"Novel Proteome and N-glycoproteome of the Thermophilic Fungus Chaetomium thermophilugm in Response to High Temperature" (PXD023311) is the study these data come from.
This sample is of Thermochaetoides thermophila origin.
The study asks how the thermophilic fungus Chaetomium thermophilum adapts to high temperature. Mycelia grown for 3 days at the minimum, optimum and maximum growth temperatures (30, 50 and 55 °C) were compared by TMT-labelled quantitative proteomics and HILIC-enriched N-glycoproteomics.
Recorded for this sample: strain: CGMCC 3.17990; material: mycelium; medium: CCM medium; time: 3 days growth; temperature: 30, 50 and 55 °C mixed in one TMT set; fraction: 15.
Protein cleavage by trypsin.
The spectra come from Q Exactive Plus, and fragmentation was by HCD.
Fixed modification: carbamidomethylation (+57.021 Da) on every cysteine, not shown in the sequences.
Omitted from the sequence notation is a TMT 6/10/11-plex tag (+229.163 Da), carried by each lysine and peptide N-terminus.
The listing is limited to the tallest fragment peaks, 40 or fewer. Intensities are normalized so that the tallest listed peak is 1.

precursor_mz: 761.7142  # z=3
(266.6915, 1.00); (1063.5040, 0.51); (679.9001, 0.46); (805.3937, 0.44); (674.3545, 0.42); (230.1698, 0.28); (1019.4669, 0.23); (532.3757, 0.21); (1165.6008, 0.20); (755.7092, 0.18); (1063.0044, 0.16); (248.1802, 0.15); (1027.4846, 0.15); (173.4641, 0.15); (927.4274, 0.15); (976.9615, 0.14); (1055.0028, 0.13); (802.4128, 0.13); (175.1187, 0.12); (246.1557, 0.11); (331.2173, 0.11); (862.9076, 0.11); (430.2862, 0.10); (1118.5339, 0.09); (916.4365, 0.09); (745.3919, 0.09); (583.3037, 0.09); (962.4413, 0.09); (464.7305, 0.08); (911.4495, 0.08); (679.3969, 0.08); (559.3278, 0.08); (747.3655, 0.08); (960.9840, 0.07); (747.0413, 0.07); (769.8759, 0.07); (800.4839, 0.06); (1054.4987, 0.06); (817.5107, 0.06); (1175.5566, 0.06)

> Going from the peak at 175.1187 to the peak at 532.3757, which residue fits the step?
The observed gap, 357.2570, agrees with the residue mass of lysine (K) with a TMT 6/10/11-plex tag, 357.2579.

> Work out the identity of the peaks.
175.1187: y1 | 532.3757: y2 | 266.6915: y2++ | 817.5107: y5 | 1165.6008: y8 | 583.3037: y8++ | 769.8759: y12++ | 805.3937: y13++ | 862.9076: y14++ | 927.4274: y15++ | 976.9615: y16++ | 331.2173: b1 | 430.2862: b2 | 559.3278: b3 | 674.3545: b4 | 745.3919: b5 | 802.4128: b6 | 962.4413: b7 | 1019.4669: b8 | 1118.5339: b9 | 1175.5566: b10 | 1055.0028: b16++ | 800.4839: y5-NH3 | 755.7092: prec-H2O+++ | 230.1698: intact tag

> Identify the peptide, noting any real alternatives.
TVEDAGCGVGCMAVDKR
Certainty: firm, 99%

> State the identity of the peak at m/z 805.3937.
The m/z 805.3937 peak is y13++, meaning the last 13 residues (AGCGVGCMAVDKR), charge 2+.

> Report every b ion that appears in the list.
b1, b2, b3, b4, b5, b6, b7, b8, b9, b10 and b16.